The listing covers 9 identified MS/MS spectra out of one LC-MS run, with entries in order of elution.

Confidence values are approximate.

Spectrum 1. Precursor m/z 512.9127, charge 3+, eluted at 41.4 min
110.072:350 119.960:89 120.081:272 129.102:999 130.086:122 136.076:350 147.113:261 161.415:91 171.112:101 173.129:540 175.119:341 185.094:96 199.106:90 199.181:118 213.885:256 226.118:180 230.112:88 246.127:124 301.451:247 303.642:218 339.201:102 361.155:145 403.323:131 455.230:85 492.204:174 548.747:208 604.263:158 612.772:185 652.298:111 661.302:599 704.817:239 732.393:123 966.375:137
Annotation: 175.119 -> y1; 246.127 -> y3++; 303.642 -> y4++; 361.155 -> y5++; 492.204 -> y7++; 548.747 -> y8++; 612.772 -> y9++; 661.302 -> y10++; 704.817 -> y11++; 966.375 -> y7-NH3; 604.263 -> y9-NH3++; 652.298 -> y10-H2O++; 199.106 -> b2-NH3; 185.094 -> SP internal; 226.118 -> PQ internal; 339.201 -> PQI internal; 120.081 -> immonium F
Possible sequences:
#1 KSPQIFDDDRC[+57.0215]R (confidence 0.99)

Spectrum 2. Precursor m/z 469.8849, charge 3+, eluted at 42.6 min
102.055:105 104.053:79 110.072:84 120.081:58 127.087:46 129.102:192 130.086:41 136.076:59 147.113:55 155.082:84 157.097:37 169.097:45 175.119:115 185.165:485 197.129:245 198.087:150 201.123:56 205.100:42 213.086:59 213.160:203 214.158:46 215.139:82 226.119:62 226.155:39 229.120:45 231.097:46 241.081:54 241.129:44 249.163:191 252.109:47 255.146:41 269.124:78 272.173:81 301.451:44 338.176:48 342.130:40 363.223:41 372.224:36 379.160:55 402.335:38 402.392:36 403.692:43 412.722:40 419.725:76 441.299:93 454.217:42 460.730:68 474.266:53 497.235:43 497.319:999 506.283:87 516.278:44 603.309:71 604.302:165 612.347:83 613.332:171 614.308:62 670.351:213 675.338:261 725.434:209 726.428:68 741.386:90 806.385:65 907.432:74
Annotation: 147.113 -> y1; 604.302 -> y5; 675.338 -> y6; 338.176 -> y6++; 806.385 -> y7; 403.692 -> y7++; 907.432 -> y8; 454.217 -> y8++; 129.102 -> y1-H2O; 130.086 -> y1-NH3; 102.055 -> a1; 215.139 -> a2; 104.053 -> immonium M
Possible sequences:
#1 ELEETMAGERDK (confidence 0.90)

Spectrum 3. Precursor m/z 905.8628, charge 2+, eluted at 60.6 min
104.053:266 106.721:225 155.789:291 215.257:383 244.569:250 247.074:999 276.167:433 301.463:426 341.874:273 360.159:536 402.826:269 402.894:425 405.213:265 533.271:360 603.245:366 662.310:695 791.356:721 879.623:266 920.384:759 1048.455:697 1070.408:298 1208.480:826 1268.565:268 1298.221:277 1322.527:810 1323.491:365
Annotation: 276.167 -> y2; 405.213 -> y3; 533.271 -> y4; 662.310 -> y5; 791.356 -> y6; 920.384 -> y7; 1048.455 -> y8; 1208.480 -> y9; 1322.527 -> y10; 247.074 -> b2; 360.159 -> b3; 603.245 -> b5; 104.053 -> immonium M
Possible sequences:
#1 MDLENC[+57.0215]QEEEQETR (confidence 0.99)

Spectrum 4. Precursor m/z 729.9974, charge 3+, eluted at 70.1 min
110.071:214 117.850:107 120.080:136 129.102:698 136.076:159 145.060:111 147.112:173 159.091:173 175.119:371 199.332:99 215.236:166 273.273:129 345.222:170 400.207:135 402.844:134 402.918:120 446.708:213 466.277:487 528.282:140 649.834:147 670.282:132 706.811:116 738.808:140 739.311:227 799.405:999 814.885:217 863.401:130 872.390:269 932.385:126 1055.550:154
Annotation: 175.119 -> y1; 799.405 -> y8; 400.207 -> y8++; 1055.550 -> y11; 528.282 -> y11++; 649.834 -> y13++; 814.885 -> y16++; 872.390 -> y17++; 145.060 -> b2; 863.401 -> y17-H2O++; 159.091 -> immonium W
Possible sequences:
#1 SGNWDNTDGWGAKPEGAAAQR (confidence 0.90)

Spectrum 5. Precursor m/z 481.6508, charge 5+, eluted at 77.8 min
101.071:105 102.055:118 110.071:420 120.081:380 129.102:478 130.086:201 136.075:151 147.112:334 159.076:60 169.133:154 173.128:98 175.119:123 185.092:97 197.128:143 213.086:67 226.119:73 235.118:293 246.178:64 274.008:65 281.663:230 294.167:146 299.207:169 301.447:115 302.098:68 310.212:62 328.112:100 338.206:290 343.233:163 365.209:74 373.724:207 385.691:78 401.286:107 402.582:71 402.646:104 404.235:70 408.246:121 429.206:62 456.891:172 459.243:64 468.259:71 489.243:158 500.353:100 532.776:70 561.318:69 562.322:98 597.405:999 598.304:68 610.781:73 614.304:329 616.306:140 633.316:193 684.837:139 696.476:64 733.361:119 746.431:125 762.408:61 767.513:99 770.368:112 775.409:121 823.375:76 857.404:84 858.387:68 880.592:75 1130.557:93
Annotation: 147.112 -> y1; 246.178 -> y2; 343.233 -> y3; 1130.557 -> y9; 614.304 -> y10++; 404.235 -> b7++; 468.259 -> b8++; 532.776 -> b9++; 129.102 -> y1-H2O; 130.086 -> y1-NH3; 101.071 -> immonium Q; 102.055 -> immonium E; 110.071 -> immonium H
Possible sequences:
#1 IKPHLMSQELPDDWDKQPVK (confidence 0.90)

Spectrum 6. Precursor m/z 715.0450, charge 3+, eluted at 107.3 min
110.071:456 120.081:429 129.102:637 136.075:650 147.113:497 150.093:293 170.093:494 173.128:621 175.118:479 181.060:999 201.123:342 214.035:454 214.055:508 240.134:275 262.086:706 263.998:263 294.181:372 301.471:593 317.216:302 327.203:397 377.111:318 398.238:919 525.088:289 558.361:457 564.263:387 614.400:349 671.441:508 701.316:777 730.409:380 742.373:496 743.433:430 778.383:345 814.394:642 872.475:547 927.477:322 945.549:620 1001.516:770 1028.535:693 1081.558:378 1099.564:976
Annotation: 175.118 -> y1; 614.400 -> y5; 743.433 -> y6; 872.475 -> y7; 1001.516 -> y8; 742.373 -> b6; 240.134 -> b2-H2O
Possible sequences:
#1 KENQELVTSLEEENLLVR (confidence 0.90)

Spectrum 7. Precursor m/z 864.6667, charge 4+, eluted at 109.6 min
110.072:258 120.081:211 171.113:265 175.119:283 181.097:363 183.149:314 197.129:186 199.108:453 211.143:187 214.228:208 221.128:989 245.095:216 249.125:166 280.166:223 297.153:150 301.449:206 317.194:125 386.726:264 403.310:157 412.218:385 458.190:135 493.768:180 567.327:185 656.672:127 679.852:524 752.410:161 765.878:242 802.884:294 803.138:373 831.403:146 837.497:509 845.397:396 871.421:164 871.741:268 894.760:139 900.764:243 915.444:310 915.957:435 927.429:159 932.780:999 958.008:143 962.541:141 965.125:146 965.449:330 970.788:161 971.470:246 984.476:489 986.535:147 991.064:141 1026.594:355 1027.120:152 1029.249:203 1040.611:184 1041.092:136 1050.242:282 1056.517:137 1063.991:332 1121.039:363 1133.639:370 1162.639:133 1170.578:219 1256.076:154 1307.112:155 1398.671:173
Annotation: 175.119 -> y1; 317.194 -> y3; 386.726 -> y7++; 986.535 -> y9; 493.768 -> y9++; 679.852 -> y12++; 765.878 -> y14++; 915.444 -> y17++; 1063.991 -> y19++; 1256.076 -> y23++; 871.421 -> y24+++; 1398.671 -> y26++; 932.780 -> y26+++; 970.788 -> y27+++; 249.125 -> b2; 984.476 -> b10-H2O; 221.128 -> a2; 412.218 -> PTVN internal; 458.190 -> PSTGD internal; 110.072 -> immonium H; 120.081 -> immonium F
Possible sequences:
#1 TFPTVNPSTGDVIC[+57.0215]HVAEGDKEDVDRAVEAAR (confidence 0.90)

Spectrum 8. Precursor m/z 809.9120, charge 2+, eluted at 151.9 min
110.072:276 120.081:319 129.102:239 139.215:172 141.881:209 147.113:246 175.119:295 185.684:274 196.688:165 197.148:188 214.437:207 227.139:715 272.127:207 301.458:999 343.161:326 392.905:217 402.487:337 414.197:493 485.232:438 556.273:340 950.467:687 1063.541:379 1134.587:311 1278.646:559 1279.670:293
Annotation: 175.119 -> y1; 950.467 -> y8; 1063.541 -> y9; 1134.587 -> y10; 272.127 -> b3; 343.161 -> b4; 414.197 -> b5; 485.232 -> b6; 556.273 -> b7; 120.081 -> immonium F
Possible sequences:
#1 [+42.0106]-ATGAAAALGFLNQESR (confidence 0.90)

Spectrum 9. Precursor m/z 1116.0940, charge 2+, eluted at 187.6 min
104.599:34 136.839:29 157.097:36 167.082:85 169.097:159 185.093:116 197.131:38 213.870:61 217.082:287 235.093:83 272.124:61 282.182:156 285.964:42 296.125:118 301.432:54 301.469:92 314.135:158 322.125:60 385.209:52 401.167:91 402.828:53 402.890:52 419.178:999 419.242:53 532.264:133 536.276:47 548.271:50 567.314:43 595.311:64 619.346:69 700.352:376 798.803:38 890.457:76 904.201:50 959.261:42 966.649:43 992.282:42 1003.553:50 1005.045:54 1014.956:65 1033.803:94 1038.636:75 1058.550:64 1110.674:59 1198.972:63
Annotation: 235.093 -> y2; 322.125 -> y3; 419.178 -> y4; 532.264 -> y5; 700.352 -> y7; 157.097 -> b2; 272.124 -> b3; 385.209 -> b4; 548.271 -> b5; 890.457 -> b8; 1003.553 -> b9; 217.082 -> y2-H2O; 401.167 -> y4-H2O; 167.082 -> PS-H2O internal; 169.097 -> PA internal; 185.093 -> PS internal; 282.182 -> PAL internal; 296.125 -> PSE-H2O internal; 314.135 -> PSE internal; 595.311 -> PALPSE internal
Possible sequences:
#1 GVDIYTQLLSALASVPALPSES (confidence 0.99)

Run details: Source organism: Sus scrofa domesticus. The peptides come from proteins digested with trypsin. Data were collected with HCD fragmentation on Q Exactive HF.